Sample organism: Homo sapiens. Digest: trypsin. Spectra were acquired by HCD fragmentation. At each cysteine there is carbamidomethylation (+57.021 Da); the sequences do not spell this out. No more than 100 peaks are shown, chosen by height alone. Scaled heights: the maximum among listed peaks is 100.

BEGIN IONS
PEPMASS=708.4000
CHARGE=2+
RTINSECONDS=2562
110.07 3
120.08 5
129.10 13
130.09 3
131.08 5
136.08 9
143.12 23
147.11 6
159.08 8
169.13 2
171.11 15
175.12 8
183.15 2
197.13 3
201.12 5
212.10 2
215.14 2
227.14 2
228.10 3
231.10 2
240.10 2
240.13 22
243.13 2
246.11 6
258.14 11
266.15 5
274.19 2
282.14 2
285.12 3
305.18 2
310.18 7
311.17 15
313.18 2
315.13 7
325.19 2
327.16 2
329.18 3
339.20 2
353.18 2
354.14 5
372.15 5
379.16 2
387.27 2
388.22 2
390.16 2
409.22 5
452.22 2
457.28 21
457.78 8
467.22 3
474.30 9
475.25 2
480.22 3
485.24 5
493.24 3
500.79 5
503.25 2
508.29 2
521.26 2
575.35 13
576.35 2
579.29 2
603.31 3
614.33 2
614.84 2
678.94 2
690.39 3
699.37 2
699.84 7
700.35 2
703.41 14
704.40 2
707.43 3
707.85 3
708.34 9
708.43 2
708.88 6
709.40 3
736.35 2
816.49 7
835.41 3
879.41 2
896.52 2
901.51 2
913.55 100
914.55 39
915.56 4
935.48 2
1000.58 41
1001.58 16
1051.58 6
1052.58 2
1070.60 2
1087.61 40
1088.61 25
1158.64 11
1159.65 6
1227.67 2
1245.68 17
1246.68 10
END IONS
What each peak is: 175.12 -> y1 +R; 274.19 -> y2 +V; 387.27 -> y3 +L; 474.30 -> y4 +S; 575.35 -> y5 +T; 703.41 -> y6 +Q; 816.49 -> y7 +L; 913.55 -> y8 +P; 457.28 -> y8++; 1000.58 -> y9 +S; 500.79 -> y9++; 1087.61 -> y10 +S; 1158.64 -> y11 +A; 1245.68 -> y12 +S; 171.11 -> b2 +GI; 258.14 -> b3 +S; 329.18 -> b4 +A; 503.25 -> b6 +SS; 896.52 -> y8-NH3; 1227.67 -> y12-H2O; 240.13 -> b3-H2O; 311.17 -> b4-H2O; 485.24 -> b6-H2O; 143.12 -> a2; 475.25 -> a6; 131.08 -> internal SA-CO; 159.08 -> internal SA; 201.12 -> internal IS; 228.10 -> internal SAS-H2O; 246.11 -> internal SAS; 339.20 -> internal PLQ; 457.78 -> y8++ isotope; 576.35 -> y5 isotope; 914.55 -> y8 isotope; 1001.58 -> y9 isotope; 1088.61 -> y10 isotope; 1159.65 -> y11 isotope; 1246.68 -> y12 isotope
Candidates:
* GISASSPLQTSLVR, probability 0.99
Mods: none
Theoretical neutral mass: 1414.7780 Da
Error: +5.3 ppm
Explained intensity: 72%
From protein: Chromatin-remodeling ATPase INO80 (INO80, Q9ULG1)
Position in protein: 1485-1498
Precursor neutral mass: 1414.785 Da
Order taken from the database: G1-I2